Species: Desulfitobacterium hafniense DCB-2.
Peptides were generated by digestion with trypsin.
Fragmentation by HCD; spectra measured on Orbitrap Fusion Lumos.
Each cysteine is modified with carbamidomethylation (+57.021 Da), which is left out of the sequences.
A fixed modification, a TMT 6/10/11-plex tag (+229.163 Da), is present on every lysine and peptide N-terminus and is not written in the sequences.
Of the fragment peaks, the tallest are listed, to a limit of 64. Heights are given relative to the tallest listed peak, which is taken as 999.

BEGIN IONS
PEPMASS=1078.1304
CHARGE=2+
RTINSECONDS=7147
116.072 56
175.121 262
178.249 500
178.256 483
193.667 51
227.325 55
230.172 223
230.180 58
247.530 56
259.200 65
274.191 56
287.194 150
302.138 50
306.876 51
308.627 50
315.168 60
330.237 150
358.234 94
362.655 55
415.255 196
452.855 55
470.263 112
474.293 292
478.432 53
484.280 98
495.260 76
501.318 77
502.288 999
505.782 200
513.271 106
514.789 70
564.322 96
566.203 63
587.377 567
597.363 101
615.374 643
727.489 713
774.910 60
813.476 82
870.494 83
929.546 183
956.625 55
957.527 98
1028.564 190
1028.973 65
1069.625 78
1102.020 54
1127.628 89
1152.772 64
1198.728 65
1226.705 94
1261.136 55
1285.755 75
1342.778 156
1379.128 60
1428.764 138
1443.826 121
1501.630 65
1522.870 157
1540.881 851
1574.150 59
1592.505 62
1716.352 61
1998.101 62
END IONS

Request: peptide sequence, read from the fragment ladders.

Converting the precursor at m/z 1078.1304 (2+) to neutral mass gives 2154.246 Da.

Start at 19.018 (water plus a proton) and follow the y series from the C-terminus:
y1 175.121: +156.103 = R
y2 274.191: +99.070 = V
y4 501.318: +227.127 = tentatively A + R, or L/I + N, or Q + V, order unknown
y6 727.489: +226.171 = possibly L/I + L/I
y8 929.546: +202.057 = tentatively D + S, order unknown
y 1198.728: +269.182 = tentatively L/I + R, order unknown
y 1285.755: +87.027 = S
y 1342.778: +57.023 = G
y 1443.826: +101.048 = T
y 1540.881: +97.055 = P
Gap from the last y ion to MH+: 614.37 = an open gap

b series from the N-terminal end, starting value H+ (1.007):
b1 287.194: +286.187 = G with the terminal +229.16
b2 358.234: +71.040 = A
b3 415.255: +57.021 = G
b4 502.288: +87.033 = S
b5 615.374: +113.086 = L/I
b7 813.476: +198.102 = tentatively P + T, order unknown
b8 870.494: +57.018 = G
b9 957.527: +87.033 = S
b10 1028.564: +71.037 = A
b11 1127.628: +99.064 = V
b12 1226.705: +99.077 = V
b14 1428.764: +202.059 = tentatively A + M, or D + S, order unknown

Sequence with mass gaps: GAGSLPTGSAVV<202.059><226.171><227.127>VR. Leu and Ile weigh the same, so both are written L.

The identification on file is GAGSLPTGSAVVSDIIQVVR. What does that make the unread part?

SD accounts for the 202.059 gap (calc. 202.059).
II accounts for the 226.171 gap (calc. 226.168).
QV accounts for the 227.127 gap (calc. 227.127).
Calculated mass 2154.221 Da; observed 2154.246 Da.

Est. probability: 99%
Annotation: y1+ 175.121; tag ion 230.172; a1+ 259.200; y2+ 274.191; b1+ 287.194; VSD internal 302.138; GSAV internal 315.168; a2+ 330.237; b2+ 358.234; b3+ 415.255; DIIQ internal 470.263; a4+ 474.293; b4-H2O+ 484.280; y4+ 501.318; b4+ 502.288; PTGSAV internal 513.271; a5+ 587.377; b5-H2O+ 597.363; b5+ 615.374; y6+ 727.489; b7+ 813.476; b8+ 870.494; y8+ 929.546; b9+ 957.527; b10+ 1028.564; precursor-NH3++ 1069.625; b11+ 1127.628; y11+ 1198.728; b12+ 1226.705; y12+ 1285.755; y13+ 1342.778; b14+ 1428.764; y14+ 1443.826; y15-H2O+ 1522.870; y15+ 1540.881